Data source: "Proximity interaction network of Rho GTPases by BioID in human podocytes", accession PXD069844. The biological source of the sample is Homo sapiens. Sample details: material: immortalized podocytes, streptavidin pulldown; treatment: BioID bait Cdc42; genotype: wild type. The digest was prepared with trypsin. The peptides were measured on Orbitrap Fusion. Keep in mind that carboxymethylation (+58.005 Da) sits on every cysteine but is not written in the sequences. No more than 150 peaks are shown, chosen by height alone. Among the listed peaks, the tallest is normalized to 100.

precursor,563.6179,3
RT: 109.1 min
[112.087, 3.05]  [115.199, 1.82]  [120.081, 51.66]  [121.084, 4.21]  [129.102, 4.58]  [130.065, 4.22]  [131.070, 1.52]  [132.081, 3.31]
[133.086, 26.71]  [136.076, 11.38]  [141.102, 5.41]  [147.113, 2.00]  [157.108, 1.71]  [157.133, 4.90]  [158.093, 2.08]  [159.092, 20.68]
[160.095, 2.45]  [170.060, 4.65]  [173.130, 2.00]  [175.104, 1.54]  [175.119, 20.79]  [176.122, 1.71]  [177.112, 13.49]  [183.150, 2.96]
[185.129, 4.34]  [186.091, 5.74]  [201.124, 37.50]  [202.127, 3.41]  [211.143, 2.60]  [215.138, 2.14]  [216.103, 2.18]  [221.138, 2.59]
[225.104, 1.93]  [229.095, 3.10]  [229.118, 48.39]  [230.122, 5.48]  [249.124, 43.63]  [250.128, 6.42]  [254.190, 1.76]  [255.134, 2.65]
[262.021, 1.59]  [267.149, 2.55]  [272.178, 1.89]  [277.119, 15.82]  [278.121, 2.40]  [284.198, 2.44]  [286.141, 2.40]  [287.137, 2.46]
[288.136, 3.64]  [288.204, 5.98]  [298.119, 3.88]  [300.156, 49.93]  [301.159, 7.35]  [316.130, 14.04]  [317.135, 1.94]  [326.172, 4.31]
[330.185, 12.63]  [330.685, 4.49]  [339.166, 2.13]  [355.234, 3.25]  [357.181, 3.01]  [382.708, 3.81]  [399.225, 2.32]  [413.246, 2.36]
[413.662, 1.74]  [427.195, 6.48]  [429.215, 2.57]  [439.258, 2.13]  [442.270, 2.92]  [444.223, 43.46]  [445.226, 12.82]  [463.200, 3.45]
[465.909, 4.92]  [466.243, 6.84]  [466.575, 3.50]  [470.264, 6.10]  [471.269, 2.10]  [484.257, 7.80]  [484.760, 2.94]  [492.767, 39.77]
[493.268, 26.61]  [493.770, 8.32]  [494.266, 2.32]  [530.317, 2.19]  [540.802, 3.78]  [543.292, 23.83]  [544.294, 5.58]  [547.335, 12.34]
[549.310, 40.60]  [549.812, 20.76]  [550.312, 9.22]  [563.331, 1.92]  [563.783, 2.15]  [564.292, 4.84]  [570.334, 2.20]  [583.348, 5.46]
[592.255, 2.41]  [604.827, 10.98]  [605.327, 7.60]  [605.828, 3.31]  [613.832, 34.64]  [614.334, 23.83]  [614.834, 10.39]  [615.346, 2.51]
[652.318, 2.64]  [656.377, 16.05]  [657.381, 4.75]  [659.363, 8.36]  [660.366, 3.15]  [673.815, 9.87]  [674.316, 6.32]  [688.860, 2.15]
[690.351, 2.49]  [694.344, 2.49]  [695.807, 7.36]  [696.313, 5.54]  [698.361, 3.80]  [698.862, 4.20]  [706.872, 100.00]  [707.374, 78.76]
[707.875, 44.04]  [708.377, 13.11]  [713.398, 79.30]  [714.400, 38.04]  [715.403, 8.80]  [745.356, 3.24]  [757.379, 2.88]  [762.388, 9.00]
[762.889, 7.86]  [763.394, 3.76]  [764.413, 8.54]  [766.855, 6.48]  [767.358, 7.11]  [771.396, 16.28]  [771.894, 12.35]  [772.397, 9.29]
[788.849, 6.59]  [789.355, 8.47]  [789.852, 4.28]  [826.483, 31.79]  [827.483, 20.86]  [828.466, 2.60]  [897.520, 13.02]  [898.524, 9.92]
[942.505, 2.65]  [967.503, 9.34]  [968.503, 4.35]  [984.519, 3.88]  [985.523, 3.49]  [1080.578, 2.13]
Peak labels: y1+ +R = 175.119; y4+ +AQR = 530.317; y5+ +E = 659.363; y5++ = 330.185; y8+ +PLD = 984.519; y8++ = 492.767; y9++ +L = 549.310; y10++ +E = 613.832; y11++ +W = 706.872; y12++ +E = 771.396; b2+ +FE = 277.119; b3+ +W = 463.200; y1-H2O+ = 157.108; y1-NH3+ = 158.093; y8-NH3+ = 967.503; y8-NH3++ = 484.257; y9-NH3+ = 1080.578; y9-NH3++ = 540.802; y10-H2O++ = 604.827; y11-NH3++ = 698.361; y12-H2O++ = 762.388; a2+ = 249.124; internal-LP-CO = 183.150; internal-LD-CO = 201.124; internal-LP = 211.143; internal-LD = 229.118; internal-EW-CO = 288.136; internal-EW-H2O = 298.119; internal-EW = 316.130; internal-PLD = 326.172; internal-WEL = 429.215; internal-LPLD = 439.258; imm(R-NH3) = 112.087; imm(F) = 120.081; imm(W) = 159.092; imm(F) isotope = 121.084; imm(W) isotope = 160.095; y1+ isotope = 176.122; internal-LD-CO isotope = 202.127; internal-LD isotope = 230.122; a2+ isotope = 250.128; b2+ isotope = 278.121; internal-EW isotope = 317.135; y5++ isotope = 330.685; y8-NH3++ isotope = 484.760; y8++ isotope = 493.268; y8++ 2nd isotope = 493.770; y9++ isotope = 549.812; y9++ 2nd isotope = 550.312; y10-H2O++ isotope = 605.327; y10-H2O++ 2nd isotope = 605.828; y10++ isotope = 614.334; y10++ 2nd isotope = 614.834; y5+ isotope = 660.366; y11-NH3++ isotope = 698.862; y11++ isotope = 707.374; y11++ 2nd isotope = 707.875; y11++ 3rd isotope = 708.377; y12-H2O++ isotope = 762.889; y12-H2O++ 2nd isotope = 763.394; y12++ isotope = 771.894; y12++ 2nd isotope = 772.397; y8-NH3+ isotope = 968.503; y8+ isotope = 985.523
ID: FEWELPLDEAQRR - near certain, 99%
Mods: none
Formula: C76H113N21O23
Theoretical neutral mass: 1687.8318 Da
Precursor error: +0.0 ppm
Matched intensity: 58%
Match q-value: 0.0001
Protein: Extended synaptotagmin-1 (ESYT1, Q9BSJ8)
Protein positions: 1041-1053
Organism: Homo sapiens
Neutral mass: 1687.832 Da
Stretches of unproven order: P6-D8, A10-R12